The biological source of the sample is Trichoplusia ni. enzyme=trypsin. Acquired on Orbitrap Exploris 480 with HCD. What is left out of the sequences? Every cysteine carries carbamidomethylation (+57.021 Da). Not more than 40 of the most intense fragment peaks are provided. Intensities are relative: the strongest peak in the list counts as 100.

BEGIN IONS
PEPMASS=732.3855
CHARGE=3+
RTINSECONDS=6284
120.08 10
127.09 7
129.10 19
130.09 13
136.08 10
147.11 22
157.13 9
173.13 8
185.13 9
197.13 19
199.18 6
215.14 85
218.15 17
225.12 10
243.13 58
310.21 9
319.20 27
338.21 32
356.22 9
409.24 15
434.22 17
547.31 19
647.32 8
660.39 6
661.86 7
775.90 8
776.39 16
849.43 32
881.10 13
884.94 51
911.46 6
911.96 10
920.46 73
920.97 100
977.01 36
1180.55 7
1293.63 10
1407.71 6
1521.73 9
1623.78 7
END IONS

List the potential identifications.
  ELIAAFNDRFTEQLLDTAK [confident, 99%]

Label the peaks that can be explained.
147.11 → y1
218.15 → y2
319.20 → y3
434.22 → y4
547.31 → y5
660.39 → y6
775.90 → y13²⁺
849.43 → y14²⁺
884.94 → y15²⁺
920.46 → y16²⁺
977.01 → y17²⁺
243.13 → b2
356.22 → b3
129.10 → y1-H2O
130.09 → y1-NH3
911.46 → y16-H2O²⁺
225.12 → b2-H2O
338.21 → b3-H2O
409.24 → b4-H2O
215.14 → a2
157.13 → int. IA-CO
185.13 → int. IA
120.08 → imm(F)
911.96 → y16-H2O²⁺ iso1
920.97 → y16²⁺ iso1

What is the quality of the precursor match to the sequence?
Error +3.5 ppm vs. calculated m/z 732.3829.

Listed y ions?
y1, y2, y3, y4, y5, y6, y13, y14, y15, y16 and y17.

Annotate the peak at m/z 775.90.
m/z 775.90, ion y13²⁺, the last 13 residues (NDRFTEQLLDTAK), charge 2+.